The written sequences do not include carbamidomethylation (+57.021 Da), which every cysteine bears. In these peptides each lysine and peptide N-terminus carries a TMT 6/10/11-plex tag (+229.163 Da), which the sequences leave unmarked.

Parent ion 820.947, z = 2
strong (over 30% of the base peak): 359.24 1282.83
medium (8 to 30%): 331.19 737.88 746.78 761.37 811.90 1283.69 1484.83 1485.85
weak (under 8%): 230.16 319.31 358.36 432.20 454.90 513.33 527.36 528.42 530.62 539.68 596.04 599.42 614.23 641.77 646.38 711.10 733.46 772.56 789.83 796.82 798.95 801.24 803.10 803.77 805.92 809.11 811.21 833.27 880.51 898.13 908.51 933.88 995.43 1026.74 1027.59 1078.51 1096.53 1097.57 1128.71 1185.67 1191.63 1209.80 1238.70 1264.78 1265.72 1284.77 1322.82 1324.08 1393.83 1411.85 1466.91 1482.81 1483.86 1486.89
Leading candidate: EPGTFFSTLLSGR (confidence 0.99)
Backbone bonds with an ion: 11 of 12
Stretches of unproven order: S11-G12
Ions assigned:
mz,ion
432.20,y4
646.38,y6
1027.59,y9
1128.71,y10
1185.67,y11
1282.83,y12
359.24,b1
513.33,b3
614.23,b4
761.37,b5
908.51,b6
995.43,b7
1096.53,b8
1209.80,b9
1322.82,b10
1466.91,b12
527.36,y5-H2O
1264.78,y12-H2O
1078.51,b8-H2O
1191.63,b9-H2O
331.19,a1
811.90,precursor-H2O++
1097.57,b8 iso1
1283.69,y12 iso1

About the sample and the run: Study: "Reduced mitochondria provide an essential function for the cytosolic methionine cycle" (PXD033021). Source organism: Paratrimastix pyriformis. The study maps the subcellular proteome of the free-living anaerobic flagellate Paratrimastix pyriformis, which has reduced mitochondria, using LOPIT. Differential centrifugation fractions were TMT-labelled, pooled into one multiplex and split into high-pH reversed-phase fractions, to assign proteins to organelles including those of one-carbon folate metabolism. The sample: material: cells; tmt channels: differential centrifugation subcellular fractions (LOPIT). Proteolysis was carried out with trypsin. These are CID spectra acquired on Orbitrap Fusion. Fragments were measured at unit resolution, so match them within 0.5 m/z.